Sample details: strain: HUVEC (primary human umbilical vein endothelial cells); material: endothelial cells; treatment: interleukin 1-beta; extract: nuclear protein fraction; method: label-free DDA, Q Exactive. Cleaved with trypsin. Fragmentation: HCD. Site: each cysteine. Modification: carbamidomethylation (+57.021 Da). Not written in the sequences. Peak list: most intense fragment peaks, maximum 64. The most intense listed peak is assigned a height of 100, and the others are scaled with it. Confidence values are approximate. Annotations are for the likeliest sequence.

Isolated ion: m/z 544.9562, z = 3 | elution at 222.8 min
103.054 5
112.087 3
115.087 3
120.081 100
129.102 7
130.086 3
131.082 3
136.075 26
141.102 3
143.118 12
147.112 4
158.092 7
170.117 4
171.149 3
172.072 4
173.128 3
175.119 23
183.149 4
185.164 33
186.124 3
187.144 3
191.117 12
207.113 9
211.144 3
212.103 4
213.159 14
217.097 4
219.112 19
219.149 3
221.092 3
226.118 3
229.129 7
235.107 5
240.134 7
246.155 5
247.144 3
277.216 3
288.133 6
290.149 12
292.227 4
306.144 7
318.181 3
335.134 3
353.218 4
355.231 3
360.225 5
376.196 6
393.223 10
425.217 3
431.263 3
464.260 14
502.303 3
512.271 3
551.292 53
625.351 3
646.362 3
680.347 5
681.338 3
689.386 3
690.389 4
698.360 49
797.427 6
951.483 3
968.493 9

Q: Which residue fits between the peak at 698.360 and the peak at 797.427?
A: Gap 99.067: valine (V), residue mass 99.068.

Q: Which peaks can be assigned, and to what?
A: 175.119 (y1 +R), 246.155 (y2 +A), 393.223 (y3 +F), 464.260 (y4 +A), 551.292 (y5 +S), 698.360 (y6 +F), 797.427 (y7 +V), 968.493 (y9 +GN), 425.217 (y12(3+) +AAY), 213.159 (b2 +LV), 360.225 (b3 +F), 431.263 (b4 +A), 502.303 (b5 +A), 158.092 (y1-NH3), 229.129 (y2-NH3), 376.196 (y3-NH3), 680.347 (y6-H2O), 681.338 (y6-NH3), 185.164 (a2), 172.072 (internal-GN), 191.117 (internal-FA-CO), 207.113 (internal-AY-CO), 219.112 (internal-FA), 219.149 (internal-VF-CO), 221.092 (internal-YG), 235.107 (internal-AY), 247.144 (internal-VF), 290.149 (internal-FAA), 306.144 (internal-AAY), 318.181 (internal-VFA), 335.134 (internal-YGN), 112.087 (immonium R-NH3), 120.081 (immonium F), 136.075 (immonium Y)

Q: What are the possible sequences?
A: LVFAAYGNVFSAFAR
Match probability: 99%